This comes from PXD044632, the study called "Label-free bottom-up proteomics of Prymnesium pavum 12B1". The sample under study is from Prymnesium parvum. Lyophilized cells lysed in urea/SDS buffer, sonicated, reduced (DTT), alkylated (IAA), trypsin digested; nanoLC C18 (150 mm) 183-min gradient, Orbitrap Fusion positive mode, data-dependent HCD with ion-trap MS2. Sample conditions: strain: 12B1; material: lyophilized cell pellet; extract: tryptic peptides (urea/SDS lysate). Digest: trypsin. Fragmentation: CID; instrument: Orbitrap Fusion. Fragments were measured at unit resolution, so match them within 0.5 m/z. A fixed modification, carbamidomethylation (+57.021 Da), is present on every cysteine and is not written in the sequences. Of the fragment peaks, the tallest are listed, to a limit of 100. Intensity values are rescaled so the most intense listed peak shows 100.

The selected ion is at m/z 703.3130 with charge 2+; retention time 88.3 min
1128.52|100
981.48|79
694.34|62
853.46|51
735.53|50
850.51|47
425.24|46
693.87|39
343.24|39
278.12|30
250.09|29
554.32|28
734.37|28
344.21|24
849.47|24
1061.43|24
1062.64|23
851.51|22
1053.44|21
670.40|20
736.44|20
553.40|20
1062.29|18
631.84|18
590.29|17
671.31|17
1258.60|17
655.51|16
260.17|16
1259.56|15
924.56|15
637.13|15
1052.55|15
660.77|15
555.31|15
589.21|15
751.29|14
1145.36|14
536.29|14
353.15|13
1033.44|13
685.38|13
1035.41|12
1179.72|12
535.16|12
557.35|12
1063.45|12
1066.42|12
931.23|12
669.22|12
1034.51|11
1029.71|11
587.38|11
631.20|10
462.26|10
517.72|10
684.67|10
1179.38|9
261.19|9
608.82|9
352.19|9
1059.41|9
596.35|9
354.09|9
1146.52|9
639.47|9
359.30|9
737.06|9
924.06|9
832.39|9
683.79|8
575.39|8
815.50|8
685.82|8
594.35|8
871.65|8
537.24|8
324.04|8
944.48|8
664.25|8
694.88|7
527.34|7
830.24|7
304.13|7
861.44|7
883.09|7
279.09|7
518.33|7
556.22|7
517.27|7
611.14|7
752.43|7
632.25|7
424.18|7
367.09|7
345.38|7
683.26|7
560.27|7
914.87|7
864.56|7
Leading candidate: NYFGAFDEDSIK - very high, 99%
Modifications: none
Elemental formula: C64H88N14O22
Calculated mass: 1404.6198 Da
Mass error: -5.9 ppm
Cleavages seen: 7 of 11
Protein's organism: Prymnesium parvum
Observed mass: 1404.611 Da
Residues whose order the peaks leave open: N1-Y2, F6-D7, S10-K12
Peaks accounted for:
* 1128.52 = y10
* 981.48 = y9
* 694.34 = precursor-18(2+)
* 853.46 = y7
* 425.24 = b3
* 278.12 = b2
* 250.09 = a2
* 553.40 = b5
* 260.17 = b2-18 or y2
* 924.56 = y8
* 536.29 = b5-17
* 462.26 = y4
* 1059.41 = b9
* 815.50 = b7
* 944.48 = b8
* 683.26 = b6-17